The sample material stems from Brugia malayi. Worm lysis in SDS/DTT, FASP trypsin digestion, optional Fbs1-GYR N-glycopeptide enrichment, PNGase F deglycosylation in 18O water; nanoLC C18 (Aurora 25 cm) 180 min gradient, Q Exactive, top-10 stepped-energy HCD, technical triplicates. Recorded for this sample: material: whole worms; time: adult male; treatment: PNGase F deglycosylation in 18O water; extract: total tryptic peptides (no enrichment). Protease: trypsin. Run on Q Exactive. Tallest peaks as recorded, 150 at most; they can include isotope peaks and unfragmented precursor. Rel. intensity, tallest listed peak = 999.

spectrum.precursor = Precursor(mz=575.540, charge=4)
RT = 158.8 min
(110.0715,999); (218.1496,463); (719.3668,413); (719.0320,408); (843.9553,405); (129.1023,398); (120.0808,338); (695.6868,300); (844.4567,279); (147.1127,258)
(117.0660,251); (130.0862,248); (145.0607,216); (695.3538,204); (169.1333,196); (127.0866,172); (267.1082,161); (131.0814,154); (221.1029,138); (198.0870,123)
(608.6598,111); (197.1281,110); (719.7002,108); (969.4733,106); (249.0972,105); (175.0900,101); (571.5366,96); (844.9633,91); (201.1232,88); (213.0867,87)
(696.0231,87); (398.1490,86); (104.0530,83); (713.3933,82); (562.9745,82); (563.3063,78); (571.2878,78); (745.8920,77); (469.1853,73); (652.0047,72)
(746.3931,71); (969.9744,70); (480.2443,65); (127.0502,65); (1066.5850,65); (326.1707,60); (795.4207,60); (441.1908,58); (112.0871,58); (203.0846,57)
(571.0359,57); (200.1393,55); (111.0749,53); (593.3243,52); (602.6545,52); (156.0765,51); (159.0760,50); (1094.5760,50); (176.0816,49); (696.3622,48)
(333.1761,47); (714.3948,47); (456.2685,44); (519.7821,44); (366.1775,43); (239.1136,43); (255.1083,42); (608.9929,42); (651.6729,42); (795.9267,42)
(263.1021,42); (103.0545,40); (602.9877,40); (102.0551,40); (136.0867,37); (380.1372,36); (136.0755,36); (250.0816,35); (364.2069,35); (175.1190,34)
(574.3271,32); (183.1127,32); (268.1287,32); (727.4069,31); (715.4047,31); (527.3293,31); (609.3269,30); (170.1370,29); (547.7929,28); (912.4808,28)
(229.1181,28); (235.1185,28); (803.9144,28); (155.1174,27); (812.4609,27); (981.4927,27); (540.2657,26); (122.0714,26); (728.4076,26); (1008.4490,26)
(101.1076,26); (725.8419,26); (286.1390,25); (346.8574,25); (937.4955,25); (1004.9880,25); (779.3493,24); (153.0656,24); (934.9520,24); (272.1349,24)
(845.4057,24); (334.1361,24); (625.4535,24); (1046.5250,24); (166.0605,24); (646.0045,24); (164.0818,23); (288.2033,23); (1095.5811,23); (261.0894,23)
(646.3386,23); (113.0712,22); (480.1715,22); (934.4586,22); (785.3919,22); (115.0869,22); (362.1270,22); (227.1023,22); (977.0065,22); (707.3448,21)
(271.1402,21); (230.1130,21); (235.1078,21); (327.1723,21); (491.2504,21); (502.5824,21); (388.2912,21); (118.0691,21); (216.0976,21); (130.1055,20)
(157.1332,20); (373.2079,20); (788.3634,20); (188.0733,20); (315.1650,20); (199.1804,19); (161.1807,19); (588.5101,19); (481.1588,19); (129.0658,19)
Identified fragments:
m/z 110.0715: immonium H
m/z 218.1496: y2
m/z 719.3668: y19^3 M+1
m/z 719.0320: y19^3
m/z 843.9553: y15^2
m/z 129.1023: y1-H2O
m/z 120.0808: immonium F
m/z 695.6868: y18^3 M+1
m/z 844.4567: y15^2 M+1
m/z 147.1127: y1
m/z 117.0660: a2
m/z 130.0862: y1-NH3
m/z 145.0607: b2
m/z 695.3538: y18^3
m/z 169.1333: int(PV-CO)
m/z 267.1082: int(EH)
m/z 131.0814: int(SA-CO)
m/z 198.0870: b3-H2O
m/z 608.6598: y16^3
m/z 197.1281: int(PV)
m/z 719.7002: y19^3 M+2
m/z 249.0972: int(EH-H2O)
m/z 175.0900: int(AM-CO)
m/z 571.5366: precursor-NH3^4 M+1
m/z 844.9633: y15^2 M+2
m/z 201.1232: y2-NH3
m/z 696.0231: y18^3 M+2
m/z 398.1490: int(MEH)
m/z 104.0530: immonium M
m/z 562.9745: y15^3
m/z 563.3063: y15^3 M+1
m/z 571.2878: precursor-NH3^4
m/z 745.8920: y13^2
m/z 469.1853: int(AMEH)
m/z 652.0047: y17^3 M+1
m/z 746.3931: y13^2 M+1
m/z 480.2443: y4
m/z 127.0502: b2-H2O
m/z 326.1707: int(PVE)
m/z 112.0871: immonium R-NH3
m/z 203.0846: int(AM)
m/z 571.0359: precursor-H2O^4
m/z 200.1393: y2-H2O
m/z 111.0749: immonium H M+1
m/z 593.3243: y5
m/z 159.0760: int(SA)
m/z 696.3622: int(PVEVDR)
m/z 333.1761: y3
m/z 239.1136: int(EH-CO)
m/z 608.9929: y16^3 M+1
m/z 651.6729: y17^3
m/z 263.1021: int(FD)
m/z 102.0551: immonium E
m/z 380.1372: int(MEH-H2O)
m/z 268.1287: int(PTS-H2O)
m/z 609.3269: y16^3 M+2
m/z 170.1370: int(PV-CO) M+1
m/z 912.4808: y16^2
m/z 229.1181: int(VE)
m/z 235.1185: int(HP)
m/z 540.2657: int(PVEVD)
m/z 101.1076: immonium K
m/z 286.1390: int(PTS)
m/z 272.1349: int(DR)
m/z 261.0894: int(ME)
m/z 977.0065: y17^2
m/z 235.1078: int(FD-CO)
m/z 327.1723: int(PVE) M+1
m/z 118.0691: a2 M+1
m/z 216.0976: b3
m/z 130.1055: y1-H2O M+1
m/z 788.3634: b15-H2O^2
m/z 315.1650: y3-H2O
Match: GSAMEHPVEVDRPTSIIFDAK (secure, 99%)
Modified residues: none; Elemental formula: C100H159N27O33S; Matched intensity: 76%; Cleavages seen: 11 of 20; Protein match: BMA-FLN-2, isoform a (bma-fln-2, A0A0H5S7S3); Location: 2401-2421; Organism: Brugia malayi; Measured neutral mass: 2298.131 Da; Residues the ladder does not order: G1-S2, P7-V8, E9-I16